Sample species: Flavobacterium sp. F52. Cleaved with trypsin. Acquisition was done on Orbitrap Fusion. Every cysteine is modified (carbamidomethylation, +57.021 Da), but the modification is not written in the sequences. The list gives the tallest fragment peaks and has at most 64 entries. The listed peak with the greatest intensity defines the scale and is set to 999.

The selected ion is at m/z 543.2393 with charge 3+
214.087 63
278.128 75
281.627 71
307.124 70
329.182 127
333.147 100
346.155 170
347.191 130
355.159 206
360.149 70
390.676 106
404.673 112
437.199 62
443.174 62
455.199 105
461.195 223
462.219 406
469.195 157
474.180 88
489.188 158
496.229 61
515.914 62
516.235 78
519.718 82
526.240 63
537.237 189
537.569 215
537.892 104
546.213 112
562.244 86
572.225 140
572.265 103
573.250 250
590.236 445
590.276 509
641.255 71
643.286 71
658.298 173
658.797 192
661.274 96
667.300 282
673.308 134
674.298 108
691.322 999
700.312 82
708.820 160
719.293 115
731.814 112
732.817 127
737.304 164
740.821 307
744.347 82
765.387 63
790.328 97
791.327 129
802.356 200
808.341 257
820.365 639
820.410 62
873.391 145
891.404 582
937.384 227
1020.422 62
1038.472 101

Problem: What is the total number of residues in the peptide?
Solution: It contains 14 residues.

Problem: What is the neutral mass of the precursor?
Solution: Mass (neutral) 1626.696 Da, computed as (m/z − 1.00728) × 3.

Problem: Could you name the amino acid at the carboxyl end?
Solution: Lysine, symbol K.

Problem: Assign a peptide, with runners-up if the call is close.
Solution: FM(ox)GHTFAETQDEAK
Assignment confidence: 0.99

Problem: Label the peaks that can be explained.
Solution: 347.191: y_3 | 462.219: y_4 | 590.276: y_5 | 691.322: y_6 | 820.365: y_7 | 891.404: y_8 | 1038.472: y_9 | 667.300: y_12^2+ | 740.821: y_13^2+ | 489.188: b_4 | 590.236: b_5 | 737.304: b_6 | 808.341: b_7 | 404.673: b_7^2+ | 937.384: b_8 | 469.195: b_8^2+ | 519.718: b_9^2+ | 641.255: b_11^2+ | 329.182: y_3-H2O | 572.265: y_5-H2O | 573.250: y_5-NH3 | 673.308: y_6-H2O | 674.298: y_6-NH3 | 802.356: y_7-H2O | 873.391: y_8-H2O | 437.199: y_8-H2O^2+ | 658.298: y_12-H2O^2+ | 708.820: y_13-CH4SO^2+ | 731.814: y_13-H2O^2+ | 526.240: b_5-CH4SO | 572.225: b_5-H2O | 719.293: b_6-H2O | 360.149: b_6-H2O^2+ | 744.347: b_7-CH4SO | 790.328: b_7-H2O | 1020.422: b_9-H2O | 461.195: a_4 | 562.244: a_5 | 537.237: precursor-H2O^3+ | 537.569: precursor-NH3^3+ | 474.180: int(ETQD) | 658.797: y_12-H2O^2+ iso1

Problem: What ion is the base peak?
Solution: Ion: y_6. m/z: 691.322. Corresponds to the last 6 residues (TQDEAK), charge 1+.

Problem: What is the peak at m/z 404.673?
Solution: m/z 404.673 represents b_7^2+, namely the first 7 residues (FMGHTFA), charge 2+.

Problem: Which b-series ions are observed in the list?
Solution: b4, b5, b6, b7, b8, b9 and b11.

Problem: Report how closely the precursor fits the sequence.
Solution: That is an error of -1.4 ppm, since the calculated m/z is 543.2401.